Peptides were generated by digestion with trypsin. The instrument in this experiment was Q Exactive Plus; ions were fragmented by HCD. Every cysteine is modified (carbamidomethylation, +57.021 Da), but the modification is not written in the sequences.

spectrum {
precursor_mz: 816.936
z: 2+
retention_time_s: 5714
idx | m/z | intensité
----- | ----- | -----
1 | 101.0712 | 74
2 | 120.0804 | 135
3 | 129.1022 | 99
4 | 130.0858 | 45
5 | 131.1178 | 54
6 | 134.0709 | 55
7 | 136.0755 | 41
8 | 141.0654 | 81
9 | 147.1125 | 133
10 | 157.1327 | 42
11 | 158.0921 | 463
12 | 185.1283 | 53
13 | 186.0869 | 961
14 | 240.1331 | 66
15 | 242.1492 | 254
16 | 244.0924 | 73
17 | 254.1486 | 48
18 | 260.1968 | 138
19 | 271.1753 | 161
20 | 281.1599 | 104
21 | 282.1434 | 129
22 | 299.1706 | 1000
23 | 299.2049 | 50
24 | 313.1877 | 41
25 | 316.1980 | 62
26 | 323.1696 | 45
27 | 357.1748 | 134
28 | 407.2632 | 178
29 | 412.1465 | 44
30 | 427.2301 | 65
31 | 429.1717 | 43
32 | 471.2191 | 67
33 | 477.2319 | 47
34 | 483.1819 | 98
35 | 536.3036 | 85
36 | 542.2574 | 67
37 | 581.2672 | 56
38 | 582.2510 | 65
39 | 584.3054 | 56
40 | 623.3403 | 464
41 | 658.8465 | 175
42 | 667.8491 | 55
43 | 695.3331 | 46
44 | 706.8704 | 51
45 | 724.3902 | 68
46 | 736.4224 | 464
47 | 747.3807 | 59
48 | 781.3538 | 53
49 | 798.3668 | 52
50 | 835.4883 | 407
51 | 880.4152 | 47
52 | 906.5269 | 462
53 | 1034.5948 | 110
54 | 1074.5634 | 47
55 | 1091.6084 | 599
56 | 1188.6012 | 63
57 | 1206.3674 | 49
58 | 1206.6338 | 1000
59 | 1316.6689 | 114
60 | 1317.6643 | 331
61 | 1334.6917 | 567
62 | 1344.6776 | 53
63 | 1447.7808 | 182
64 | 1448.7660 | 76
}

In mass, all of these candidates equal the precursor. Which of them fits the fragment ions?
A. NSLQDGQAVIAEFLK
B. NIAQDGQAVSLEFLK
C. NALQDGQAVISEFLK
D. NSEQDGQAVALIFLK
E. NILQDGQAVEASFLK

C, i.e. NALQDGQAVISEFLK. The b and y ions that match come to 4 for A, 16 for B, 20 for C, 3 for D and 4 for E.

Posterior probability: 99%
Marked peaks: Q immonium (101.0712), F immonium (120.0804), y1-H2O (129.1022), y1-NH3 (130.0858), y1 (147.1125), internal AL-CO (157.1327), a2 (158.0921), internal AL (185.1283), b2 (186.0869), internal LQ (242.1492), internal QD (244.0924), y2 (260.1968), a3 (271.1753), b3-H2O (281.1599), b3-NH3 (282.1434), b3 (299.1706), internal ALQ (313.1877), internal LQD (357.1748), y3 (407.2632), b4 (427.2301), internal QDGQ (429.1717), internal ISEF (477.2319), y4 (536.3036), b5 (542.2574), b6-H2O (581.2672), b6-NH3 (582.2510), y5 (623.3403), y12-H2O^2 (658.8465), y12^2 (667.8491), y13^2 (724.3902), y6 (736.4224), b8-NH3 (781.3538), b8 (798.3668), y7 (835.4883), b9-NH3 (880.4152), y8 (906.5269), y9 (1034.5948), y10 (1091.6084), y11 (1206.6338), y12-H2O (1316.6689), y12-NH3 (1317.6643), y12 (1334.6917), y13 (1447.7808)